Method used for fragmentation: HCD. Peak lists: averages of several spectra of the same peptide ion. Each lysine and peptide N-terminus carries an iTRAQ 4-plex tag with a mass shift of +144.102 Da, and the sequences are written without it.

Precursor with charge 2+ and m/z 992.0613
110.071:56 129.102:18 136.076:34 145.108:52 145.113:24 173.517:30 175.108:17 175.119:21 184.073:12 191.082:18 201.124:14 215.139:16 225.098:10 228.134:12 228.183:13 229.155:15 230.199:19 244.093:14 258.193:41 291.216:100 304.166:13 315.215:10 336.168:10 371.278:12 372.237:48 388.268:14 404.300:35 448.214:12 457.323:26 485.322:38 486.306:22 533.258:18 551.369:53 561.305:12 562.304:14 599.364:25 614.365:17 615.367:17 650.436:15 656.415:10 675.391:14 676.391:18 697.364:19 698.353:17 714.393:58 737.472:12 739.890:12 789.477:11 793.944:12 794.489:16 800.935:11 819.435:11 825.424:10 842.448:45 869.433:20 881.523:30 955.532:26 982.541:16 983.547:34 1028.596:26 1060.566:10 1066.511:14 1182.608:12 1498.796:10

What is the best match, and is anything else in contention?
LNLNDQLFSGSVFIK (confidence 99%)

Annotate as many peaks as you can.
145.11 cleaved tag, 228.13 int. NL, 230.20 a1, 244.09 int. DQ, 258.19 b1, 291.22 y1, 372.24 b2, 404.30 y2, 457.32 a3, 485.32 b3, 551.37 y3, 599.36 b4, 650.44 y4, 697.36 b5-NH3, 714.39 b5, 737.47 y5, 794.49 y6, 825.42 b6-NH3, 842.45 b6, 881.52 y7, 955.53 b7, 983.55 precursor-NH3^2+, 1028.60 y8, 1498.80 y12

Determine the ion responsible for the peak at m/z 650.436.
Assignment for m/z 650.436: y4, i.e. the last 4 residues (VFIK), charge 1+.

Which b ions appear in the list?
b1, b2, b3, b4, b5, b6 and b7.